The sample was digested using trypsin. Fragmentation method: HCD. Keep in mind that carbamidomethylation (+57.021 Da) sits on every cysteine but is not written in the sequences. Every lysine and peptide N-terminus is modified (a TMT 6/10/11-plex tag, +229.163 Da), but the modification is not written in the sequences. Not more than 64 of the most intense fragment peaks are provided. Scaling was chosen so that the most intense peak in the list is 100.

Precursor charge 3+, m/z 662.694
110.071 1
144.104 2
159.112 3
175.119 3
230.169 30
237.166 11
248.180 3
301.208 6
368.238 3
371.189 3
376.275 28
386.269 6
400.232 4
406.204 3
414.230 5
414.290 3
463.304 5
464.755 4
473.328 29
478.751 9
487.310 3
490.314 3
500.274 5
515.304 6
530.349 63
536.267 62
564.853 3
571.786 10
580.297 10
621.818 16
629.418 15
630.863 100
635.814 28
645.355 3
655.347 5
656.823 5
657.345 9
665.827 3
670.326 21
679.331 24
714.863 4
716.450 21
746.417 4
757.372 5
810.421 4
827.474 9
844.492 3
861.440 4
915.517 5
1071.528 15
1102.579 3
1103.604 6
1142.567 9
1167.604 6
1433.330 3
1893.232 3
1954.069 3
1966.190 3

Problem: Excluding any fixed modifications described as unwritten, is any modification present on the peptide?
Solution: No, none to report.

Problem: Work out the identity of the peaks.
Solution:
* 376.275 = y1 +K
* 473.328 = y2 +P
* 237.166 = y2++
* 530.349 = y3 +G
* 629.418 = y4 +V
* 716.450 = y5 +S
* 386.269 = b1 +R
* 414.230 = b5++
* 478.751 = b6++ +E
* 1071.528 = b7 +D
* 536.267 = b7++
* 1142.567 = b8 +A
* 571.786 = b8++
* 635.814 = b9++ +Q
* 679.331 = b10++ +S
* 757.372 = b12++ +VG
* 810.421 = b5-NH3
* 670.326 = b10-H2O++
* 230.169 = cleaved tag

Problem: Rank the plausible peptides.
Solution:
1. RPSQEEDAQSVGPK (near certain)

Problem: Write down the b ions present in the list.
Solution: b1, b5, b6, b7, b8, b9, b10 and b12.

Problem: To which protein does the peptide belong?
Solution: Cryptochrome-1 (Cry1, P97784, Mus musculus), residues 586 to 599.